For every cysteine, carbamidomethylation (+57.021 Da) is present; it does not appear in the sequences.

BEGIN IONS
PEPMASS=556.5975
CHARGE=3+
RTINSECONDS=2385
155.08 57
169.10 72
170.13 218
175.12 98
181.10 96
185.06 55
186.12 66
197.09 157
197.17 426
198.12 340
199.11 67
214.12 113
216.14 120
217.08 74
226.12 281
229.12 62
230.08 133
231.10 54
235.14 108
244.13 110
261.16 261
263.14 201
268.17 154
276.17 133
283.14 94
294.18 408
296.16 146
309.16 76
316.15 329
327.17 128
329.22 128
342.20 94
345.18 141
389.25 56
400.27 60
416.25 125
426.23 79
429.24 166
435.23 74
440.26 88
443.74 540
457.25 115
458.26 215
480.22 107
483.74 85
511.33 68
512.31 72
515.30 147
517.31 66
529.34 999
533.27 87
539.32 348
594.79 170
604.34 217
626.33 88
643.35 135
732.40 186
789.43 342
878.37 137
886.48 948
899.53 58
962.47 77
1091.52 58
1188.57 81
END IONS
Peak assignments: y3+ +RPK 400.27, y4+ +D 515.30, y5+ +Q 643.35, y8+ +GDF 962.47, y9+ +E 1091.52, y10+ +P 1188.57, y10++ 594.79, b2+ +DN 230.08, b4+ +LH 480.22, b8+ 878.37, y5-NH3+ 626.33
Proposed peptide: DNLHPEGDFQDRPK
Assignment confidence: fairly high, 90%
Mods: none
Molecular formula: C71H106N22O25
Monoisotopic mass: 1666.7699 Da
Mass error: +0.4 ppm
Share of listed intensity explained: 11%
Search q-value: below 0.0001
Order not shown by the fragments: D1-N2, L3-H4, G7-D8, R12-K14

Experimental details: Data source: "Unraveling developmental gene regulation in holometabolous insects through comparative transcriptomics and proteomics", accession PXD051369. The sample was sourced from Bombyx mori. Sample details: material: whole animal; time: pupa, day 3 post-pupation; stage: pupa. The digesting enzyme was trypsin. Acquisition: HCD on Orbitrap Exploris 480.